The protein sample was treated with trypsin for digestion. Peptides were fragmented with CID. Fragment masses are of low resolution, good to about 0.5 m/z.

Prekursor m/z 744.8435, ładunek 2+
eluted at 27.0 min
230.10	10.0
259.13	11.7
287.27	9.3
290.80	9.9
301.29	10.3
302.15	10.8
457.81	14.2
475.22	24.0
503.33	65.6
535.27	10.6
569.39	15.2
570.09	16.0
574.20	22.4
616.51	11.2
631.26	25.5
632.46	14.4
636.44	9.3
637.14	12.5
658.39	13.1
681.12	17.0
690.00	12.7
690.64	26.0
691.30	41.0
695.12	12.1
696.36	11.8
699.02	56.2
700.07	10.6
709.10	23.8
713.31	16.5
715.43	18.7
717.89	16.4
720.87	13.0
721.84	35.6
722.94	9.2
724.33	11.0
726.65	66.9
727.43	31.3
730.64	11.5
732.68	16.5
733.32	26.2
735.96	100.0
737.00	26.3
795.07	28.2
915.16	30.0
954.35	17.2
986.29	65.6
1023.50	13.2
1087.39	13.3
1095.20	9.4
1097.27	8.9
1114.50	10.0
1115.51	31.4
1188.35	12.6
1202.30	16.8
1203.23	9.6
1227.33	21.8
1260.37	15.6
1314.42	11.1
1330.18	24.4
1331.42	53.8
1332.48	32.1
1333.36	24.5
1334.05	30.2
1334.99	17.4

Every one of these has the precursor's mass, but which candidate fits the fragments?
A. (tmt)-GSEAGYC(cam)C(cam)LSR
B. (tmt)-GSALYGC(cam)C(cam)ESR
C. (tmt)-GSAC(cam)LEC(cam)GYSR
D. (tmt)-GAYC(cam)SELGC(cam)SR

Choice A ((tmt)-GSEAGYC(cam)C(cam)LSR). Looking at matched b and y ions, we get 15 for A, 6 for B, 6 for C and 6 for D.

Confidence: firm, 99%
Interpreted peaks: 259.13 (a1); 287.27 (b1); 475.22 (a3); 503.33 (b3); 535.27 (y4); 574.20 (b4); 631.26 (b5); 695.12 (y5); 735.96 (p-H2O 2+); 915.16 (y7); 954.35 (b7); 986.29 (y8); 1114.50 (b8); 1115.51 (y9); 1202.30 (y10); 1203.23 (y10 isotope); 1227.33 (b9); 1314.42 (b10)